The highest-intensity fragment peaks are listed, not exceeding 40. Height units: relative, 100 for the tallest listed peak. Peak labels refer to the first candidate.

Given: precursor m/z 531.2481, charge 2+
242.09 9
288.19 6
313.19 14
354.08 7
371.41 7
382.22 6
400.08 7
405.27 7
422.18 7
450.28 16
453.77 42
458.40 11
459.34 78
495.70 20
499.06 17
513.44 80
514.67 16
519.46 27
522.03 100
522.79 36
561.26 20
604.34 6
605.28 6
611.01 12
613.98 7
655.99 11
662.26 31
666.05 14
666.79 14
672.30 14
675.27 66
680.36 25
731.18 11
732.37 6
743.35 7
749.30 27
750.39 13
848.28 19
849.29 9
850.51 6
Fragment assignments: 561.26 y4, 662.26 y5, 749.30 y6, 459.34 y8++, 242.09 b3, 313.19 b4, 400.08 b5, 382.22 b5-H2O, 522.03 parent-H2O++, 750.39 y6 13C
Sequence: SGPASTFNDR[+10.0083]
ID confidence: very high, 99%
Formula: C37[13C]6H66N10[15N]4O17
Precursor mass error: +0.3 ppm
Bond coverage: 5 of 9
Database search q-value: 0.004
Protein match: Leucine--tRNA ligase, cytoplasmic (LARS1, Q9P2J5)
Protein's organism: Homo sapiens

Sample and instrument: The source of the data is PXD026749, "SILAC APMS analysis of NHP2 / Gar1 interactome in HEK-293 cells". The sample was taken from Homo sapiens. The sample: strain: HEK293 Flp-In T-REx; material: GFP-Trap immunoprecipitate from whole-cell extract; treatment: doxycycline induction of GFP-tagged bait; time: 3 h induction; extract: SDS-PAGE gel slices, in-gel trypsin digest; mixed silac conditions: parental control cells (light), GFP-NHP2 (medium), GFP-GAR1 (heavy). Protease for the digest: trypsin. MS used: LTQ Orbitrap Elite. Low-resolution MS/MS; allow 0.5 m/z on fragment masses.